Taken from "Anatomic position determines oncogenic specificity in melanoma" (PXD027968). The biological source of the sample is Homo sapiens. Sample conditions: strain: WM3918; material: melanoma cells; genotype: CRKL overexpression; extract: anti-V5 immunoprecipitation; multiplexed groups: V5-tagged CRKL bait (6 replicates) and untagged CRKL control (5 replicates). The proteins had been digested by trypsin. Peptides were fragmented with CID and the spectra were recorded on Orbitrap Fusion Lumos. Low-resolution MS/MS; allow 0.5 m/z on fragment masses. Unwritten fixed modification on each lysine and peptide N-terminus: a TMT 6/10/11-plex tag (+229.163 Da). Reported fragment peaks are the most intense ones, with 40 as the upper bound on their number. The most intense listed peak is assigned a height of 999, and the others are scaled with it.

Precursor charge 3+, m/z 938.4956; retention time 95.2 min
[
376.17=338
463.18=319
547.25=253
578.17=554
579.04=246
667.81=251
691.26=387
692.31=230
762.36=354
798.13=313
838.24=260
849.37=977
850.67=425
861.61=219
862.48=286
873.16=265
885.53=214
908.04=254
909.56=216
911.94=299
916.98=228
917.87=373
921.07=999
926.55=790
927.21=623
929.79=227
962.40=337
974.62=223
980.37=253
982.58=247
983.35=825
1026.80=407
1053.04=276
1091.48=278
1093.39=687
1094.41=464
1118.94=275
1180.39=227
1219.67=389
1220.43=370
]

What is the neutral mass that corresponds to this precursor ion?
Applying (m/z − 1.00728) × 3 yields 2812.465 Da.

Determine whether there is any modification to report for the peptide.
No.

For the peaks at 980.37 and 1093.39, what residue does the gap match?
For a gap of 113.02, the match is leucine or isoleucine (L/I), with residue mass 113.08.

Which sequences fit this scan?
GQMSSFLLSTANQQEISALDSK (confidence 99%)

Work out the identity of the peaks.
y1 (376.17) | y2 (463.18) | b8(2+) (547.25) | y3 (578.17) | y3 iso1 (579.04) | b11-H2O(2+) (667.81) | y4 (691.26) | y5 (762.36) | b13(2+) (798.13) | y6 (849.37) | b15(2+) (926.55) | y7 (962.40) | b7 (980.37) | b16(2+) (983.35) | b17(2+) (1026.80) | b18-H2O(2+) (1053.04) | y8 (1091.48) | b8 (1093.39) | b8 iso1 (1094.41) | b19(2+) (1118.94) | b9 (1180.39) | b21(2+) or y9 (1219.67)

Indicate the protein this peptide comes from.
SWI/SNF-related matrix-associated actin-dependent regulator of chromatin subfamily D member 3 (SMARCD3, Q6STE5), residues 370 to 391.

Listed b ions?
b7, b8, b9, b13, b15, b16, b17 and b19.